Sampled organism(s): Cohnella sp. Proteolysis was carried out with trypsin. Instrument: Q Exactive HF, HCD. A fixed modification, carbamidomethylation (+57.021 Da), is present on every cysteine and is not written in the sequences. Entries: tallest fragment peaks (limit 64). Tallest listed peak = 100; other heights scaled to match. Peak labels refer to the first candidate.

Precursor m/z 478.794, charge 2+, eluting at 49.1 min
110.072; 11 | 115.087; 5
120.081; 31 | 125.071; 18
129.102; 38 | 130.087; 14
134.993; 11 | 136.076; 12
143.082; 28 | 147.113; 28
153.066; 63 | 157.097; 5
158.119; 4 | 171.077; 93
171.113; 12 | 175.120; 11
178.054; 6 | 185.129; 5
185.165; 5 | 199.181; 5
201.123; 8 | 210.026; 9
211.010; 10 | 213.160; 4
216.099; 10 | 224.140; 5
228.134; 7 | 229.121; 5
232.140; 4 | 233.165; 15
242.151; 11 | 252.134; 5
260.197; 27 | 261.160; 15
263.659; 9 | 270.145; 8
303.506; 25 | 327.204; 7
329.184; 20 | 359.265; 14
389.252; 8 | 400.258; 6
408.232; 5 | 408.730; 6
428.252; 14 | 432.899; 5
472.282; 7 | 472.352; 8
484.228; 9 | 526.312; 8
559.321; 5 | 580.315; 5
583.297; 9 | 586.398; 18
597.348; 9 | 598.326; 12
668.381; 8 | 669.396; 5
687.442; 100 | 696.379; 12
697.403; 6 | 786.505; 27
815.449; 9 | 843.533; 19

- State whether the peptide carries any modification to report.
  Modified: yes (acetylation on the N-terminus).

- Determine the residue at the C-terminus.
  Lysine (K)

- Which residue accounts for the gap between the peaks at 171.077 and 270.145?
  With a residue mass of 99.068, valine (V) matches the gap of 99.068.

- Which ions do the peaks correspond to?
  147.113,y1 +K
359.265,y3 +LV
586.398,y5 +IN
687.442,y6 +T
786.505,y7 +V
171.077,b1 +[+42.0106]-Q
270.145,b2 +V
598.326,b5 +TIN
129.102,y1-H2O
130.087,y1-NH3
252.134,b2-H2O
580.315,b5-H2O
143.082,a1
242.151,a2
327.204,internal-NLV
329.184,internal-TIN
428.252,internal-VTIN

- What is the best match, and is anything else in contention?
  1) [+42.0106]-QVTINLVK 0.85
2) none of these 0.15

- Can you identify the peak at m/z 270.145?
  m/z: 270.145 | Ion: b2 | Description: the first 2 residues (QV), charge 1+

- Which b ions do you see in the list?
  b1, b2 and b5.